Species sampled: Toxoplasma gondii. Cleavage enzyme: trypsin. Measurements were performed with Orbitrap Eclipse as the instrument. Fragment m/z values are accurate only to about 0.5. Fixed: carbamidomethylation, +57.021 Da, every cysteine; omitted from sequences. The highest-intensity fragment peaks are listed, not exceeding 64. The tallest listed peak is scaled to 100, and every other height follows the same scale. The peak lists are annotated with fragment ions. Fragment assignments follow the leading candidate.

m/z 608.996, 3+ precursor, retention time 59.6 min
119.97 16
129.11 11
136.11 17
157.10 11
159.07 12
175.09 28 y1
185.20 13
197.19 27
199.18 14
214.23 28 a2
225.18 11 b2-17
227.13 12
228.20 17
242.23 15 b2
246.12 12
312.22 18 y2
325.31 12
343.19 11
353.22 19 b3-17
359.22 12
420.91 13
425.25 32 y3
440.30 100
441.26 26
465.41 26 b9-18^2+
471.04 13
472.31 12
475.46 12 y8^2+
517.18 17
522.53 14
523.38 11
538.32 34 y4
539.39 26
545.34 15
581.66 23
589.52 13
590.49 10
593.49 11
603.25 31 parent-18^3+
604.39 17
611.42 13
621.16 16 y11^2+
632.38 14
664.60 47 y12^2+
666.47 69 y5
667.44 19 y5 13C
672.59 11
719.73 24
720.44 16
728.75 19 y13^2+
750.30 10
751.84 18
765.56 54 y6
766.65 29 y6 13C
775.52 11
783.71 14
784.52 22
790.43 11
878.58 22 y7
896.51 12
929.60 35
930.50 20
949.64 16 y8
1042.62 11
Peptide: QLQQSGSM[+15.9949]ALVQILHR
Conf.: confident, 99%
PTMs: oxidation on M8
Monoisotopic mass: 1823.9676 Da
Explained intensity: 42%
Bond coverage: 12 of 15
Organism: Toxoplasma gondii
Neutral mass: 1823.966 Da
Order taken from the database: Q1-L2, G6-M8